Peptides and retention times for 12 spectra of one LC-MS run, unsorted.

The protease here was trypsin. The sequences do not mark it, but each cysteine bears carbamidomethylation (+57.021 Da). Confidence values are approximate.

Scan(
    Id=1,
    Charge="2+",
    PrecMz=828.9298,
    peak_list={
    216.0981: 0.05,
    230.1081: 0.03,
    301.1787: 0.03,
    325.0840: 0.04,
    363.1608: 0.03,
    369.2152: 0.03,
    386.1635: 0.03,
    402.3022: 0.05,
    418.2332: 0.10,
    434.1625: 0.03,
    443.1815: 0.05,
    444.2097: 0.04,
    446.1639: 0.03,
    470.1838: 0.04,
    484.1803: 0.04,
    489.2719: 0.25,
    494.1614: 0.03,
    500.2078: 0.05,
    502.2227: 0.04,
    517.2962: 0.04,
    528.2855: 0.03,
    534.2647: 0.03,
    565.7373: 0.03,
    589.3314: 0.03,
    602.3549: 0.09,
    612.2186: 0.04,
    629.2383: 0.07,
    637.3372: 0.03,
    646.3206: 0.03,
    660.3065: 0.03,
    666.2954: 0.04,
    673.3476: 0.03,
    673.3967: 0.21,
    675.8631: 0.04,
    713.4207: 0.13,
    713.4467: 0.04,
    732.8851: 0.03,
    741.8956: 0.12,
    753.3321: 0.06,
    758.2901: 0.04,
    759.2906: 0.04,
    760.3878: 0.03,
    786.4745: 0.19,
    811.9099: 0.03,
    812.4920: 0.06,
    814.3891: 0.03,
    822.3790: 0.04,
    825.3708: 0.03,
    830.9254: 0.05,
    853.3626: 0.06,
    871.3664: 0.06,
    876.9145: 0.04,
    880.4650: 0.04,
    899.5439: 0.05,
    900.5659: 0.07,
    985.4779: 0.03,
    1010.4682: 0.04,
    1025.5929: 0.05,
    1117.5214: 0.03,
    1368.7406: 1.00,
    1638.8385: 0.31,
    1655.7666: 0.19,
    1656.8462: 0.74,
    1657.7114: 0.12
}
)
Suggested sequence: SSNPGGEELIALATAAR (high)
Assigned peaks: 386.1635 b4, 418.2332 y4, 443.1815 b5, 470.1838 int. PGGEE, 489.2719 y5, 500.2078 b6, 602.3549 y6, 612.2186 b7-NH3, 629.2383 b7, 673.3967 y7, 675.8631 y14-H2O²⁺, 732.8851 y15-H2O²⁺, 741.8956 y15²⁺, 758.2901 b8, 786.4745 y8, 853.3626 b9-H2O, 871.3664 b9, 899.5439 y9, 1368.7406 y14, 1656.8462 precursor
Elution time: 60.3 minutes

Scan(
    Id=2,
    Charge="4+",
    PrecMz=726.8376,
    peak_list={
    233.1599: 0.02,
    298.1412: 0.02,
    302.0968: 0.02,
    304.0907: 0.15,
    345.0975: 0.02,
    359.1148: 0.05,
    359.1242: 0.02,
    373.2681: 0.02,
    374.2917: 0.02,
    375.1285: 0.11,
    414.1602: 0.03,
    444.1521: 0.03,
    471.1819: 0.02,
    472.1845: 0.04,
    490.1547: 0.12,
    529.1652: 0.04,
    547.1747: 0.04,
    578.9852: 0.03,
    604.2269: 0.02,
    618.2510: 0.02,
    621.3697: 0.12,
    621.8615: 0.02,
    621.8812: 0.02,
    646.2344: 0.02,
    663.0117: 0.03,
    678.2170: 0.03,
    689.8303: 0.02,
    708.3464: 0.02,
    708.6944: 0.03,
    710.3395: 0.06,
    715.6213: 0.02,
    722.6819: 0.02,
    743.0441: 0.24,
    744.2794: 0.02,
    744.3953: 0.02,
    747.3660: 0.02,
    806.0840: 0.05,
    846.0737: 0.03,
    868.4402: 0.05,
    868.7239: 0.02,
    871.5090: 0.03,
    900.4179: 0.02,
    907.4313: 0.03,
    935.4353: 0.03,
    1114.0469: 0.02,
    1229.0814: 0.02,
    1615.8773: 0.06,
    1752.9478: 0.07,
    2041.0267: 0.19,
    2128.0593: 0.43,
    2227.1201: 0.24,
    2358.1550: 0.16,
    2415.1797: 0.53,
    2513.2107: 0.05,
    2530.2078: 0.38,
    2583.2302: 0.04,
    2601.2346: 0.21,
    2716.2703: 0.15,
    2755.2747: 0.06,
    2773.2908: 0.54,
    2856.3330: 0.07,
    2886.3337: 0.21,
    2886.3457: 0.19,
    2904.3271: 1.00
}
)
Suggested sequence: MGDADGMVSGACHSTADTLRPCLQILK (high)
Assigned peaks: 302.0968 int. DAD, 304.0907 b3, 359.1148 int. GDAD, 375.1285 b4, 490.1547 b5, 529.1652 b6-H2O, 547.1747 b6, 621.3697 y10²⁺, 678.2170 b7, 743.0441 y20³⁺, 871.5090 y7, 1615.8773 y14, 1752.9478 y15, 2041.0267 y18, 2128.0593 y19, 2227.1201 y20, 2358.1550 y21, 2415.1797 y22, 2513.2107 y23-NH3, 2530.2078 y23, 2583.2302 y24-H2O, 2601.2346 y24, 2716.2703 y25, 2755.2747 y26-H2O, 2773.2908 y26, 2904.3271 precursor
Elution time: 55.2 minutes

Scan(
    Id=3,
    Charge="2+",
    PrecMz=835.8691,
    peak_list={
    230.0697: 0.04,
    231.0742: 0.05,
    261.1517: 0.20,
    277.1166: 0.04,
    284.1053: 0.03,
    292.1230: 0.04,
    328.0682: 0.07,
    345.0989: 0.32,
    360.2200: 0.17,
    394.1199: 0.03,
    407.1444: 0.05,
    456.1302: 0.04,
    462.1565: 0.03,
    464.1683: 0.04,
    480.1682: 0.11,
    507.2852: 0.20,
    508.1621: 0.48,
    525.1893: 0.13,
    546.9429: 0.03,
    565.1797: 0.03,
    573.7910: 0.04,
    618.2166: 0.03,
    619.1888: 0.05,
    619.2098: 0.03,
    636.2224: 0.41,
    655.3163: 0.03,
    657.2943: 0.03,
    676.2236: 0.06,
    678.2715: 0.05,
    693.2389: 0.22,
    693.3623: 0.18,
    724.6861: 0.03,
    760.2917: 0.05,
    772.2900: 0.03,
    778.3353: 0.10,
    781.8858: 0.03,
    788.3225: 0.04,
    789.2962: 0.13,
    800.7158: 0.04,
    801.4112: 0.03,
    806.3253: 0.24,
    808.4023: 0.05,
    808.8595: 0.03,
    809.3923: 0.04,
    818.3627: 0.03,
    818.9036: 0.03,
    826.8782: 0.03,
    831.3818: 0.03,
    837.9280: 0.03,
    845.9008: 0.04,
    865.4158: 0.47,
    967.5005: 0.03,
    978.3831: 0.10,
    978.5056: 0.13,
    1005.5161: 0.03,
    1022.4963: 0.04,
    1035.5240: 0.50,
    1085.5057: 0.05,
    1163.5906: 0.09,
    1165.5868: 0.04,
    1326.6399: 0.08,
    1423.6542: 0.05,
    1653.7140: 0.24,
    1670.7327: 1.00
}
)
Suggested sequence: NDDYQGLGDWFVNK (high)
Assigned peaks: 261.1517 y2, 345.0989 b3, 360.2200 y3, 394.1199 int. DDY, 480.1682 a4, 507.2852 y4, 508.1621 b4, 573.7910 y10-NH3²⁺, 618.2166 b5-H2O, 619.2098 b5-NH3, 636.2224 b5, 655.3163 y11-NH3²⁺, 676.2236 b6-NH3, 693.2389 b6, 693.3623 y5, 778.3353 a7, 788.3225 b7-H2O, 789.2962 b7-NH3, 806.3253 b7, 808.4023 y6, 826.8782 precursor-H2O²⁺, 865.4158 y7, 978.3831 b9, 978.5056 y8, 1035.5240 y9, 1163.5906 y10, 1326.6399 y11, 1423.6542 y12-H2O, 1670.7327 precursor
Elution time: 63.3 minutes

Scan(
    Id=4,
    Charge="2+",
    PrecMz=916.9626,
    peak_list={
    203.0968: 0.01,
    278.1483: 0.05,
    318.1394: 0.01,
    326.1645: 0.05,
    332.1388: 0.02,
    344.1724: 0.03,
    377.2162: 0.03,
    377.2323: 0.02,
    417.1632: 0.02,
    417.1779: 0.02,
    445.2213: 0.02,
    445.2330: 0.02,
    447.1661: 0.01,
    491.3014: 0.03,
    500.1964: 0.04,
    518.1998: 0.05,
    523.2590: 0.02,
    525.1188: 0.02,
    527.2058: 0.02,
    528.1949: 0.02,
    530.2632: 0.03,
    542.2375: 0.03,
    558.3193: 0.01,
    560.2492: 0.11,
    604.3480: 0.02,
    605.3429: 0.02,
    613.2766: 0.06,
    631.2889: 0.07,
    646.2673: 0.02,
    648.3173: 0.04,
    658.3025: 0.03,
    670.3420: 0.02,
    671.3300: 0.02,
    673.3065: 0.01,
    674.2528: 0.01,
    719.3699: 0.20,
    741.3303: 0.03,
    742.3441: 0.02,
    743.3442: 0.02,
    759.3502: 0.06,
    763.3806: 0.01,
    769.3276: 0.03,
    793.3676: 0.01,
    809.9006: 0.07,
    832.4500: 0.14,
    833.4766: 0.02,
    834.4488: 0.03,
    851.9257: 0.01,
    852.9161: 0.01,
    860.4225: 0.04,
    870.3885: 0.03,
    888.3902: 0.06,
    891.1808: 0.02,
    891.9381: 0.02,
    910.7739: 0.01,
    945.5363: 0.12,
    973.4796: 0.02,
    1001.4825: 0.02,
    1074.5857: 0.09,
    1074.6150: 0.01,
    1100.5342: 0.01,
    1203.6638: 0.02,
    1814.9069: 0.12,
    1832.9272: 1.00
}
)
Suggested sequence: ITETDAQELIDNIVMK (high)
Assigned peaks: 278.1483 y2, 326.1645 b3-H2O, 377.2162 y3, 445.2330 b4, 542.2375 b5-H2O, 560.2492 b5, 604.3480 y5, 613.2766 b6-H2O, 631.2889 b6, 719.3699 y6, 741.3303 b7-H2O, 759.3502 b7, 809.9006 y14²⁺, 832.4500 y7, 851.9257 y15-NH3²⁺, 860.4225 y15²⁺, 870.3885 b8-H2O, 888.3902 b8, 945.5363 y8, 973.4796 a9, 1001.4825 b9, 1074.5857 y9, 1832.9272 precursor
Elution time: 79.8 minutes

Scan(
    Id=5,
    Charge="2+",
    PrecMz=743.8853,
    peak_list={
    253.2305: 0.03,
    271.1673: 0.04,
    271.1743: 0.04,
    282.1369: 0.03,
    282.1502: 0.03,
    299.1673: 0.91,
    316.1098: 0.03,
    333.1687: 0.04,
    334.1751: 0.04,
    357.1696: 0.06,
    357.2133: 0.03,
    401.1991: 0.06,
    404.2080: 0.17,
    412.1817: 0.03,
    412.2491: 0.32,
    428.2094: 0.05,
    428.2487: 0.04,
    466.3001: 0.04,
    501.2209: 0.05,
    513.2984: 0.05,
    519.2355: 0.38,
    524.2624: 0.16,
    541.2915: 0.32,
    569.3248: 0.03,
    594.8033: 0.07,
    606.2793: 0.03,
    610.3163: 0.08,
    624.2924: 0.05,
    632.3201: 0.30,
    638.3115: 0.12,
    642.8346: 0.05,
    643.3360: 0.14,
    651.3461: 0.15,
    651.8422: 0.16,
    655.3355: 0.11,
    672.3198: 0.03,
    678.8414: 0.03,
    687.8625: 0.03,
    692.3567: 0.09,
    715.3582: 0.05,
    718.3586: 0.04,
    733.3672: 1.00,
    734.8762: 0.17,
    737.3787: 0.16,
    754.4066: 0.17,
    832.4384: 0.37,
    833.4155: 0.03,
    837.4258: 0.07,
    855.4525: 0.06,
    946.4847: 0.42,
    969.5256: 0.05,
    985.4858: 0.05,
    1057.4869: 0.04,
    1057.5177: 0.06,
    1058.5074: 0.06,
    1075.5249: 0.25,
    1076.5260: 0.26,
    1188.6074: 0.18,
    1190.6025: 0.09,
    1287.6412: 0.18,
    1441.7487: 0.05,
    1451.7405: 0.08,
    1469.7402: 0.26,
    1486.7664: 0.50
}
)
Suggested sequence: NALLENVTLDAEGK (high)
Assigned peaks: 271.1743 a3, 282.1502 b3-NH3, 299.1673 b3, 316.1098 int. DAE, 333.1687 y3, 401.1991 int. TLDA, 404.2080 y4, 412.2491 b4, 428.2487 int. NVTL, 501.2209 y5-H2O, 513.2984 a5, 519.2355 y5, 524.2624 b5-NH3, 541.2915 b5, 594.8033 y11²⁺, 632.3201 y6, 638.3115 b6-NH3, 642.8346 y12-NH3²⁺, 651.3461 y12²⁺, 651.8422 y12²⁺ M+1, 655.3355 b6, 715.3582 y7-H2O, 733.3672 y7, 734.8762 precursor-H2O²⁺, 737.3787 b7-NH3, 754.4066 b7, 832.4384 y8, 837.4258 b8-H2O, 855.4525 b8, 946.4847 y9, 1057.5177 y10-H2O, 1058.5074 y10-NH3, 1075.5249 y10, 1076.5260 y10 M+1, 1188.6074 y11, 1486.7664 precursor
Elution time: 50.2 minutes

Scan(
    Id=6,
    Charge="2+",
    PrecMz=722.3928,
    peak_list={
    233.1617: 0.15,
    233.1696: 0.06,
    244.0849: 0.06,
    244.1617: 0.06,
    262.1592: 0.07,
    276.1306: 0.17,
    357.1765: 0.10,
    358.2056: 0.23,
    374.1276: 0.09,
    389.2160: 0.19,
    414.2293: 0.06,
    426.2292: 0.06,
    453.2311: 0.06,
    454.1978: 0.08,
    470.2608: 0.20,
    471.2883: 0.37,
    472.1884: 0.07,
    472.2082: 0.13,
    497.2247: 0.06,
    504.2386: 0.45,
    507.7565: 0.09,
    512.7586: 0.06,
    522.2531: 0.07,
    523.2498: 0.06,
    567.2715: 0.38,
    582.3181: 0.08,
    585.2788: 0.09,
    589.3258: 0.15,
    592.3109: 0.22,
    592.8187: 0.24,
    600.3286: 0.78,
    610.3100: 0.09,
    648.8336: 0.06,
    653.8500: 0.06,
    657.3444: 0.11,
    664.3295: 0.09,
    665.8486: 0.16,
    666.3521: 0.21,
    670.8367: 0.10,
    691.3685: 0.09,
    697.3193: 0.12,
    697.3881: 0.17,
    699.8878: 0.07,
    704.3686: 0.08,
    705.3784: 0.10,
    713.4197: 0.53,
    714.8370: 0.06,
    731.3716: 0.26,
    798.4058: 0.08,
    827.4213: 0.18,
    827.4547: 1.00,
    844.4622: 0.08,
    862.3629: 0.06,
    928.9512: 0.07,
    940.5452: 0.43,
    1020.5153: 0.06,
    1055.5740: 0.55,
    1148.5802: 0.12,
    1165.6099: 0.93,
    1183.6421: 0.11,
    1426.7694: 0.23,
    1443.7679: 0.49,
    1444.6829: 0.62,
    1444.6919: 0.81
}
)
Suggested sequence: LFQDLNIEINPK (high)
Assigned peaks: 233.1617 a2, 244.1617 y2, 276.1306 int. FQ, 357.1765 int. QDL, 358.2056 y3, 389.2160 b3, 414.2293 y7²⁺, 470.2608 int. LNIE, 471.2883 y4, 504.2386 b4, 582.3181 y5-H2O, 592.3109 y10²⁺, 600.3286 y5, 657.3444 y11-NH3²⁺, 665.8486 y11²⁺, 666.3521 y11²⁺ M+1, 713.4197 y6, 731.3716 b6, 827.4213 b7-NH3, 827.4547 y7, 844.4622 b7, 940.5452 y8, 1055.5740 y9, 1165.6099 y10-H2O, 1183.6421 y10, 1443.7679 precursor
Elution time: 61.0 minutes

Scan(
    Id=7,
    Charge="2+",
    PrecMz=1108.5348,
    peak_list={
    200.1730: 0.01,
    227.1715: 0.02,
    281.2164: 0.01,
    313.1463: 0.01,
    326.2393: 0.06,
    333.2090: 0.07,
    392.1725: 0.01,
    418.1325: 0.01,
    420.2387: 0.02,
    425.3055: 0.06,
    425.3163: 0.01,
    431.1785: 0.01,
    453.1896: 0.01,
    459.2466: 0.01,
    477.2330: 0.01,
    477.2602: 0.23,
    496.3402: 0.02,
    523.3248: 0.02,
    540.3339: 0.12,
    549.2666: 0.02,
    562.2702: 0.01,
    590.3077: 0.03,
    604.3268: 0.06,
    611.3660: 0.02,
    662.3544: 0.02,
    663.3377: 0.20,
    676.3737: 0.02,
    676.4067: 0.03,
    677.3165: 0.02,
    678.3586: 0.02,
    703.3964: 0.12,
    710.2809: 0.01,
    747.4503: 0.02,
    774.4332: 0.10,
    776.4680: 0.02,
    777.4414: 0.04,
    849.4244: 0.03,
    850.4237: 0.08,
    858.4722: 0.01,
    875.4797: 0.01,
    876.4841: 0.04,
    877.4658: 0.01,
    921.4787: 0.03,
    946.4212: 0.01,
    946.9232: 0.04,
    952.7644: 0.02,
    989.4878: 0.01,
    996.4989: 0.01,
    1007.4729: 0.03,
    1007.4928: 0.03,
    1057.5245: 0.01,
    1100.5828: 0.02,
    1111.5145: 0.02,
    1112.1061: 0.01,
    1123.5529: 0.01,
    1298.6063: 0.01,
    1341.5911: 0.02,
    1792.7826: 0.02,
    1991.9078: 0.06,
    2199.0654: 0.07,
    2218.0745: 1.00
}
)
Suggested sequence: LLVVDYATCSSSAWWGSSVK (high)
Assigned peaks: 227.1715 b2, 326.2393 b3, 333.2090 y3, 420.2387 y4, 425.3163 b4, 459.2466 y5-H2O, 477.2330 int. VVDY, 477.2602 y5, 540.3339 b5, 663.3377 y6, 703.3964 b6, 774.4332 b7, 849.4244 y7, 875.4797 b8, 989.4878 y9-H2O, 1007.4928 y9, 1341.5911 y12
Elution time: 75.4 minutes

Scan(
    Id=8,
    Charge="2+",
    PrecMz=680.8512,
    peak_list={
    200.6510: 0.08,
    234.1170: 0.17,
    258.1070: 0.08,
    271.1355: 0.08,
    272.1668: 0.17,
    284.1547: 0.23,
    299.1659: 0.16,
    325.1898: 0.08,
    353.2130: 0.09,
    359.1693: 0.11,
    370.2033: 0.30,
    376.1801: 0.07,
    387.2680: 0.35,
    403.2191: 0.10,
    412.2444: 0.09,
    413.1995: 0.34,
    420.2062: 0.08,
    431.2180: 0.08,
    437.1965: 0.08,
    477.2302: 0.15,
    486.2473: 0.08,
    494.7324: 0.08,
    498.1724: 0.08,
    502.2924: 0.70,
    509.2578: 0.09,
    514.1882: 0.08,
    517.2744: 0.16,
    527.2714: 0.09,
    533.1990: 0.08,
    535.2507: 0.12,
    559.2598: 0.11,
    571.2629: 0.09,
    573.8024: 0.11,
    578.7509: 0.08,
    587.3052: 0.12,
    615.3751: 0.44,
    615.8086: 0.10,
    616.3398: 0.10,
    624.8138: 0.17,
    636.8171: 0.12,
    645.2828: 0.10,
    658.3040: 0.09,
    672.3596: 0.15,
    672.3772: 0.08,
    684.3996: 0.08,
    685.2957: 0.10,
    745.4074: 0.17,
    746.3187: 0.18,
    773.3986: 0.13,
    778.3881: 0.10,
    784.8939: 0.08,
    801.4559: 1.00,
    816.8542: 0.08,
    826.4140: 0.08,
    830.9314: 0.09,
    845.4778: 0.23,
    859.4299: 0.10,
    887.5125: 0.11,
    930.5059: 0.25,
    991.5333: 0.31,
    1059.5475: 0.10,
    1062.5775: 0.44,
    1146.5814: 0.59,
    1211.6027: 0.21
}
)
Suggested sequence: ITSEEWIDIVR (high)
Assigned peaks: 387.2680 y3, 403.2191 a4, 413.1995 b4-H2O, 431.2180 b4, 502.2924 y4, 573.8024 y9²⁺, 615.3751 y5, 615.8086 y10-NH3²⁺, 801.4559 y6, 859.4299 b7, 930.5059 y7, 1059.5475 y8, 1146.5814 y9
Elution time: 60.6 minutes

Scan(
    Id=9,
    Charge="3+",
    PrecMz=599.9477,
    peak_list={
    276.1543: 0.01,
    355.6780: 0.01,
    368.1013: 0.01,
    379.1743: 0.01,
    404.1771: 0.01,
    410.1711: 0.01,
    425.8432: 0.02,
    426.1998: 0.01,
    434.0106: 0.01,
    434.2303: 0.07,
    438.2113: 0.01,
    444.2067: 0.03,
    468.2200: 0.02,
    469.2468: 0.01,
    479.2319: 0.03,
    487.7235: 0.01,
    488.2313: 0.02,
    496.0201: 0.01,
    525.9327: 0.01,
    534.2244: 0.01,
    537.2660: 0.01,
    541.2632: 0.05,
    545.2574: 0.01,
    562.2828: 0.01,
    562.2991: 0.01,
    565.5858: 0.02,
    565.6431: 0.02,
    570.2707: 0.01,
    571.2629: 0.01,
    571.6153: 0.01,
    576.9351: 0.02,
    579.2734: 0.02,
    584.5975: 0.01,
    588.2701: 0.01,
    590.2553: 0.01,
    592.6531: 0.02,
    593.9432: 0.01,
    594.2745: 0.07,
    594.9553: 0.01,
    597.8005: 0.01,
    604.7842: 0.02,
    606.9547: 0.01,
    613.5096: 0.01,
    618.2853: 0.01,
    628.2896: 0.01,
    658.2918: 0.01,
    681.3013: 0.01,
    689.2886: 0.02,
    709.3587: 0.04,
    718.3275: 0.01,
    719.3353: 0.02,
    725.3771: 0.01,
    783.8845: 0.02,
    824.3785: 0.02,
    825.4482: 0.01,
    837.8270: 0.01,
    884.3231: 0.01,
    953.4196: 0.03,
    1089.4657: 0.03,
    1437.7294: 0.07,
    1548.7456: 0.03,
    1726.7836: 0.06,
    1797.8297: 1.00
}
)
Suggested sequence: ACEDKIKEDFQATSR (high)
Assigned peaks: 404.1771 y7-NH3²⁺, 434.2303 y4, 468.2200 y8-H2O²⁺, 487.7235 b8²⁺, 541.2632 y9²⁺, 545.2574 b9²⁺, 562.2991 y5, 593.9432 precursor-H2O³⁺, 594.2745 precursor-NH3³⁺, 597.8005 y10²⁺, 709.3587 y6, 718.3275 b12²⁺, 783.8845 y13²⁺, 824.3785 y7, 953.4196 y8, 1089.4657 b9, 1437.7294 y12, 1548.7456 y13-H2O, 1726.7836 y14, 1797.8297 precursor
Elution time: 14.0 minutes

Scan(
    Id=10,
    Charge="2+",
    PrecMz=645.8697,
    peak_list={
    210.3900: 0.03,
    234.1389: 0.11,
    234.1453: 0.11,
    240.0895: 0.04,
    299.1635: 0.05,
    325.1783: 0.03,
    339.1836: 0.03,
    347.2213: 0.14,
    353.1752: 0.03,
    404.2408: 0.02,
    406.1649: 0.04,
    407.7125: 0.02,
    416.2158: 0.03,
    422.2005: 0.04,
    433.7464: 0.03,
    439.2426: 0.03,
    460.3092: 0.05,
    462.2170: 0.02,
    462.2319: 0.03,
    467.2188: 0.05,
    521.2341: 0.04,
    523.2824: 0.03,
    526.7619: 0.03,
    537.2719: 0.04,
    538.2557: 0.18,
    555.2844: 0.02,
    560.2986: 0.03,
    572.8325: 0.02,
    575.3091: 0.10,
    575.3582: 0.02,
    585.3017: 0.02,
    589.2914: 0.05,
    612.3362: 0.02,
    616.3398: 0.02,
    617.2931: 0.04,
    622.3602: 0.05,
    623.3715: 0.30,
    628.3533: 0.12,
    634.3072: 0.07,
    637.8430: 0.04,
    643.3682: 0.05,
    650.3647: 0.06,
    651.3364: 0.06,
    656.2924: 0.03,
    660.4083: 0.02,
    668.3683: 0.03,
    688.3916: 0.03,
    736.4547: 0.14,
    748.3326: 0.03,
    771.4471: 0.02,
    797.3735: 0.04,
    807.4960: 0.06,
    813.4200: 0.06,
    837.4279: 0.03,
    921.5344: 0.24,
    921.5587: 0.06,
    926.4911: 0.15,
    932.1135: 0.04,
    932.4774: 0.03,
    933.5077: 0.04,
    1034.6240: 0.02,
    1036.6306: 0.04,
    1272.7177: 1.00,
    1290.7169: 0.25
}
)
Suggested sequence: QQLNALYIISK (high)
Assigned peaks: 234.1453 y2, 460.3092 y4, 462.2319 int. NALY, 467.2188 b4-NH3, 537.2719 b5-H2O, 538.2557 b5-NH3, 555.2844 b5, 572.8325 y10-H2O²⁺, 623.3715 y5, 651.3364 b6-NH3, 668.3683 b6, 736.4547 y6, 807.4960 y7, 813.4200 b7-H2O, 921.5344 y8, 1034.6240 y9
Elution time: 52.5 minutes

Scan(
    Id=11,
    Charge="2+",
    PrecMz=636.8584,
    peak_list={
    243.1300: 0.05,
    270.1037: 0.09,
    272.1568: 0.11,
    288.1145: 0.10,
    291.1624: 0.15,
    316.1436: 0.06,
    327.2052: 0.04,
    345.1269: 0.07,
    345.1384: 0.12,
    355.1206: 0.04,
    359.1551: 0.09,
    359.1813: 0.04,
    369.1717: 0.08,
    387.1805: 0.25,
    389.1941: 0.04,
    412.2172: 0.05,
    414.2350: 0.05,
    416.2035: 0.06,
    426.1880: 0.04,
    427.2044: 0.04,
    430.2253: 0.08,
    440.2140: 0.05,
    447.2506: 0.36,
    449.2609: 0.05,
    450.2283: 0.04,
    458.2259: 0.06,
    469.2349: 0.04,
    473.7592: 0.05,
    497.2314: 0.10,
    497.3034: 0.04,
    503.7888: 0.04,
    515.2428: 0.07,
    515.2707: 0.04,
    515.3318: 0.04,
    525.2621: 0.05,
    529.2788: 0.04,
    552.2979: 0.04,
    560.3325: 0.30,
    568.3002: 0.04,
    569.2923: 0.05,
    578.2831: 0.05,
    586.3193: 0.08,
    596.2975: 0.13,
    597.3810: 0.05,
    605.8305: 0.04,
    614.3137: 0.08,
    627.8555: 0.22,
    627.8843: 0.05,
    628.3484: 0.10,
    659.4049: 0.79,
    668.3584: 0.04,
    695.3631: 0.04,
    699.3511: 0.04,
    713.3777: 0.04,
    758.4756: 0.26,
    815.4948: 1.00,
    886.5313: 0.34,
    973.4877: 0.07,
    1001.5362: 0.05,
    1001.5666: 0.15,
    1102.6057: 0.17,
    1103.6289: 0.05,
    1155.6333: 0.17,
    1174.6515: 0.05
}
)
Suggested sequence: VATDAGVVLGVSGK (high)
Assigned peaks: 272.1568 b3, 291.1624 y3, 345.1384 int. TDAG, 359.1551 int. ATDA, 369.1717 b4-H2O, 387.1805 b4, 430.2253 y5-NH3, 440.2140 b5-H2O, 447.2506 y5, 458.2259 b5, 497.2314 b6-H2O, 515.2428 b6, 560.3325 y6, 586.3193 a7, 596.2975 b7-H2O, 614.3137 b7, 627.8555 precursor-H2O²⁺, 628.3484 precursor-NH3²⁺, 659.4049 y7, 695.3631 b8-H2O, 713.3777 b8, 758.4756 y8, 815.4948 y9, 886.5313 y10, 1001.5666 y11, 1102.6057 y12, 1155.6333 y13-H2O
Elution time: 33.8 minutes

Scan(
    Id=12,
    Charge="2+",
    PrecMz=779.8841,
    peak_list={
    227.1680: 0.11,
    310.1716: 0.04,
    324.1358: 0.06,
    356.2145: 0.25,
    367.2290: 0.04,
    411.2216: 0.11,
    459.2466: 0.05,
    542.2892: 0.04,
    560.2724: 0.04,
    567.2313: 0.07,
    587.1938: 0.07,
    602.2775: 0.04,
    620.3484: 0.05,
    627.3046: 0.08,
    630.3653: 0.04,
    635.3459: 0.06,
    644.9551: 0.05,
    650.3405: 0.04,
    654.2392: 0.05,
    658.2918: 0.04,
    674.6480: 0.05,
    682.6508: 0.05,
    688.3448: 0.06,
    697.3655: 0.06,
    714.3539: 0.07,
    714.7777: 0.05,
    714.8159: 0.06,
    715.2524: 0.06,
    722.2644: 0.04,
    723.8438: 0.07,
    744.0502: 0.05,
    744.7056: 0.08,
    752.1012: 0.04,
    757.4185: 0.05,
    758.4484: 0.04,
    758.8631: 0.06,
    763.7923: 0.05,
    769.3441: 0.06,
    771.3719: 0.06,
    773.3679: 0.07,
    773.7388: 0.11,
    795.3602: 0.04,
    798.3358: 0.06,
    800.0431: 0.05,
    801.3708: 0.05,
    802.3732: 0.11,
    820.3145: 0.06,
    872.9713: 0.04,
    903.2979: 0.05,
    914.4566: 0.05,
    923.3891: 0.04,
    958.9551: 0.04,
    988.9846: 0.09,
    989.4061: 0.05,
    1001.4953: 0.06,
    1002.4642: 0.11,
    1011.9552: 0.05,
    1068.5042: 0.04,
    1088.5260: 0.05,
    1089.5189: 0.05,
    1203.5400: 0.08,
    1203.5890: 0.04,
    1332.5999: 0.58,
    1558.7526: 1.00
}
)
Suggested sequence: IIEDSSLNEFTYK (high)
Assigned peaks: 310.1716 y2, 356.2145 b3, 411.2216 y3, 602.2775 y10²⁺, 627.3046 b6-H2O, 658.2918 y11-NH3²⁺, 714.8159 y12-NH3²⁺, 771.3719 precursor-NH3²⁺, 801.3708 y6, 914.4566 y7, 1001.4953 b9, 1088.5260 y9, 1203.5400 y10, 1332.5999 y11, 1558.7526 precursor
Elution time: 47.2 minutes